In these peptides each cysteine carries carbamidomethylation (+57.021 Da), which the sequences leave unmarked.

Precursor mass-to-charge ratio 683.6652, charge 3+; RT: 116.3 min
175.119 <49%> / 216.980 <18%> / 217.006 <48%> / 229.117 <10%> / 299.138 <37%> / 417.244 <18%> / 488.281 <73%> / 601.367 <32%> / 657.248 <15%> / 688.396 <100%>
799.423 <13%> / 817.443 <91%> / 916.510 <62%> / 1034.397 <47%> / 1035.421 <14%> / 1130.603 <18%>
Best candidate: YYGGTDYVDVVESLAIER (near certain)
Molecular formula: C92H137N21O32 | Calculated mass: 2047.9739 Da | Error: -0.0 ppm | Species: Streptococcus mutans | Observed mass: 2047.974 Da | Stretches of unproven order: Y1-D6, Y7-V8, I16-E17
Ions assigned: 688.396 [y6] | 817.443 [y7] | 488.281 [y4] | 916.510 [y8] | 175.119 [y1] | 1034.397 [b9] | 299.138 [a2] | 601.367 [y5] | 417.244 [y3] | 1130.603 [y10] | 657.248 [b6] | 799.423 [y7-H2O] | 229.117 [int. VE]

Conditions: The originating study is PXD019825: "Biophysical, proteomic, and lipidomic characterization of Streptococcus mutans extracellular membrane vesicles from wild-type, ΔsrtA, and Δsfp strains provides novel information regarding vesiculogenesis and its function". The biological source of the sample is Streptococcus mutans serotype C. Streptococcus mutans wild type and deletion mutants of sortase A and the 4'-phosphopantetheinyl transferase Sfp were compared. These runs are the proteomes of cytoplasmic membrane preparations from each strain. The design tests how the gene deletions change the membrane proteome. Proteolytic enzyme: trypsin. The data come from Q Exactive HF.